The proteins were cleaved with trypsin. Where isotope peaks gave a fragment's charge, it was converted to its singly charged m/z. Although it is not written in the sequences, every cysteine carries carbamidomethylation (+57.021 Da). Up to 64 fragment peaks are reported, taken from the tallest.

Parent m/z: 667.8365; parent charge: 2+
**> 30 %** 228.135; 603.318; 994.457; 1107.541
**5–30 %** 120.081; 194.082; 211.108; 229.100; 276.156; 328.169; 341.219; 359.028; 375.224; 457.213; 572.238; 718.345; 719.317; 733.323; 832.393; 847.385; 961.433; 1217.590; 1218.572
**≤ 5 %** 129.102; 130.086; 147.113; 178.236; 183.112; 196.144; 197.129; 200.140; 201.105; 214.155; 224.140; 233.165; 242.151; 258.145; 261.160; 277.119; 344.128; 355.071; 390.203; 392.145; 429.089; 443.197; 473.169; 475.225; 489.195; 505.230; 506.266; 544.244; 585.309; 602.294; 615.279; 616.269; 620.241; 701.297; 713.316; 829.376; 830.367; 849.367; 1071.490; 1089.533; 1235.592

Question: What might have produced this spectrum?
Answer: VQLFEDPMVEK
Probability: 0.99
Also possible: none in contention

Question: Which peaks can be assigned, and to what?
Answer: imm. F (120.081); y1-18 (129.102); y1-17 (130.086); y1 (147.113); a2 (200.140); internal PM-28 (201.105); b2-17 (211.108); internal QL-28 (214.155); b2 (228.135); internal PM (229.100); internal LF-28 (233.165); internal QL (242.151); y2-18 (258.145); internal LF (261.160); y2 (276.156); internal FE (277.119); internal PMV (328.169); b3 (341.219); internal DPM (344.128); y3 (375.224); internal LFE (390.203); internal FED (392.145); internal DPMV (443.197); internal PMVE (457.213); internal EDPM (473.169); internal LFED (505.230); y4 (506.266); y5-18 (585.309); y5 (603.318); y6 (718.345); y7-18 (829.376); y7-17 (830.367); y7 (847.385); y8 (994.457); y9-18 (1089.533); y9 (1107.541); y10-18 (1217.590); y10-17 (1218.572); y10 (1235.592)

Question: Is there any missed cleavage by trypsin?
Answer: Count: 0.

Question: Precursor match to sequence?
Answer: The error is -0.3 ppm, given a calculated m/z of 667.8367.

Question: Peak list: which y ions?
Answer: y1, y2, y3, y4, y5, y6, y7, y8, y9 and y10.